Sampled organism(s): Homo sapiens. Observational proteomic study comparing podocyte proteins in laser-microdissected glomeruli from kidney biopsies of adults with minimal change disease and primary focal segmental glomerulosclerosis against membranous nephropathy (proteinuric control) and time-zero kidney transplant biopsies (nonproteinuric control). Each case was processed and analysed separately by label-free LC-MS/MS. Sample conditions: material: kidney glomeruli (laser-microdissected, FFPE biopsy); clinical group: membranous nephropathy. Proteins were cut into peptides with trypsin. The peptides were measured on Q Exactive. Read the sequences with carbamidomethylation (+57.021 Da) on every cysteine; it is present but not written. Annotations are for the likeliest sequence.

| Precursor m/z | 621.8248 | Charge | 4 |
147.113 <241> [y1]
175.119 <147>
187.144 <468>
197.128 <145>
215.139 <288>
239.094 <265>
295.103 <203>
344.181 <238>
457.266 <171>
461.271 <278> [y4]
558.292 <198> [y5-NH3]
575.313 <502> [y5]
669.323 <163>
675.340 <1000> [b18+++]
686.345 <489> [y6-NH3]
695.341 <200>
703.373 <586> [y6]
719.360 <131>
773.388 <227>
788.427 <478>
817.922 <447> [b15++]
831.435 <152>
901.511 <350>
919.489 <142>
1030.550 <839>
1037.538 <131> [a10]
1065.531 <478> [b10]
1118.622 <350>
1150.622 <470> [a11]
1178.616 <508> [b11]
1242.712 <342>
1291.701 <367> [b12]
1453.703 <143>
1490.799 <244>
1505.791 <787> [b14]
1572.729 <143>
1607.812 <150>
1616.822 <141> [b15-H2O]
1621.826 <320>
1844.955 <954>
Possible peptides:
#1 LGIQTDDKGHIIVDEFQNTNVK (confidence 90%)
Modifications: none; Chemical formula: C108H174N30O37; Explained intensity: 48%; Backbone bonds with an ion: 9 of 21; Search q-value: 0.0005; Observed mass: 2483.270 Da